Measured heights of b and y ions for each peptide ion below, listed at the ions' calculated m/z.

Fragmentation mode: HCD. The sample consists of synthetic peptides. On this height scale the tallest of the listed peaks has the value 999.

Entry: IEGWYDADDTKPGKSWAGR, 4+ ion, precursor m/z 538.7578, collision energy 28
175.119	37	y(1)
232.140	12	y(2)
243.134	716	b(2)
245.132	12	y(4)^2
288.648	20	y(5)^2
300.155	127	b(3)
303.178	56	y(3)
352.696	15	y(6)^2
363.205	68	y(10)^3
381.206	13	y(7)^2
401.547	21	y(11)^3
429.733	282	y(8)^2
439.890	18	y(12)^3
463.569	107	y(13)^3
486.235	49	b(4)
489.257	47	y(4)
493.780	53	y(9)^2
501.911	127	y(14)^3
544.304	179	y(10)^2
556.266	574	y(15)^3
576.289	109	y(5)
601.817	176	y(11)^2
618.292	126	y(16)^3
637.299	696	y(17)^3
649.298	28	b(5)
659.331	383	y(12)^2
680.313	148	y(18)^3
694.849	596	y(13)^2
704.384	14	y(6)
752.363	848	y(14)^2
764.325	22	b(6)
833.895	999	y(15)^2
858.458	209	y(8)
926.934	16	y(16)^2
1087.601	10	y(10)

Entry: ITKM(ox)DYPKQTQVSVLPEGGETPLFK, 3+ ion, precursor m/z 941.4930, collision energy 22
504.318	59	y(4)
537.777	71	y(10)^2
594.319	60	y(11)^2
605.296	65	b(5)
675.840	46	b(11)^2
725.374	49	b(12)^2
768.360	87	b(6)
768.890	110	b(13)^2
818.424	251	b(14)^2
874.966	999	b(15)^2
1028.060	60	y(19)^2
1074.547	833	y(10)
1160.080	59	b(21)^2
1187.631	149	y(11)
1286.699	53	y(12)

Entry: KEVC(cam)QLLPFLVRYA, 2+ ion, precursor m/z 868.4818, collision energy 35
253.118	13	y(2)
258.145	76	b(2)
357.213	152	b(3)
409.219	90	y(3)
433.250	6	y(7)^2
508.288	69	y(4)
517.244	47	b(4)
621.372	51	y(5)
645.302	50	b(5)
742.426	33	b(12)^2
758.387	107	b(6)
768.440	39	y(6)
823.958	10	b(13)^2
865.493	999	y(7)
871.471	133	b(7)
978.577	350	y(8)
1091.661	211	y(9)
1115.592	10	b(9)
1219.720	143	y(10)
1228.676	14	b(10)
1327.744	7	b(11)
1379.750	159	y(11)
1478.819	74	y(12)
1607.861	21	y(13)

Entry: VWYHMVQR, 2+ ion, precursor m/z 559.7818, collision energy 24
175.119	86	y(1)
286.155	592	b(2)
303.178	42	y(2)
335.676	237	y(5)^2
402.246	104	y(3)
417.208	692	y(6)^2
449.218	78	b(3)
510.248	521	y(7)^2
533.286	322	y(4)
586.277	84	b(4)
670.345	597	y(5)
717.318	58	b(5)
816.386	64	b(6)
833.409	999	y(6)
944.445	55	b(7)
1019.488	50	y(7)

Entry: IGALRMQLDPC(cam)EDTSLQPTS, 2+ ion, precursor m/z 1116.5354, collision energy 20
171.113	15	b(2)
207.098	54	y(2)
242.150	12	b(3)
304.150	999	y(3)
355.234	4	b(4)
432.209	246	y(4)
511.335	38	b(5)
632.325	27	y(6)
642.376	23	b(6)
692.839	6	b(12)^2
733.373	29	y(7)
750.353	10	b(13)^2
770.434	56	b(7)
800.877	28	b(14)^2
844.393	53	b(15)^2
848.400	14	y(8)
883.518	127	b(8)
900.935	62	b(16)^2
939.422	4	y(16)^2
964.964	667	b(17)^2
977.442	7	y(9)
995.964	5	y(17)^2
998.545	408	b(9)
1013.490	22	b(18)^2
1031.483	7	y(18)^2
1059.993	5	y(19)^2
1064.014	75	b(19)^2
1095.598	9	b(10)
1137.473	2	y(10)
1234.526	161	y(11)
1255.629	14	b(11)
1349.553	26	y(12)
1384.671	32	b(12)
1462.637	7	y(13)
1499.698	29	b(13)
1590.695	7	y(14)
1600.746	26	b(14)
1687.778	22	b(15)
1721.736	4	y(15)
1800.862	87	b(16)
1928.920	169	b(17)

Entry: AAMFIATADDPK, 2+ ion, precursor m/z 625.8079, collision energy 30
143.081	106	b(2)
147.113	150	y(1)
244.166	885	y(2)
274.122	508	b(3)
359.193	72	y(3)
421.190	299	b(4)
489.251	59	y(9)^2
534.274	71	b(5)
545.257	132	y(5)
605.312	32	b(6)
646.304	371	y(6)
717.341	999	y(7)
830.425	607	y(8)
977.494	385	y(9)
1108.534	89	y(10)

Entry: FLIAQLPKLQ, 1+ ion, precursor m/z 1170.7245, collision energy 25
374.244	31	b(3)
445.281	55	b(4)
485.308	999	y(4)
573.340	172	b(5)
598.392	138	y(5)
686.424	314	b(6)
726.451	55	y(6)
797.488	102	y(7)
1024.655	615	b(9)

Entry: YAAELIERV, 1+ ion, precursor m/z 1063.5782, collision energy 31
235.108	315	b(2)
274.187	999	y(2)
306.145	310	b(3)
435.187	713	b(4)
548.271	929	b(5)
629.398	986	y(5)
661.356	363	b(6)
900.515	146	y(8)
946.499	462	b(8)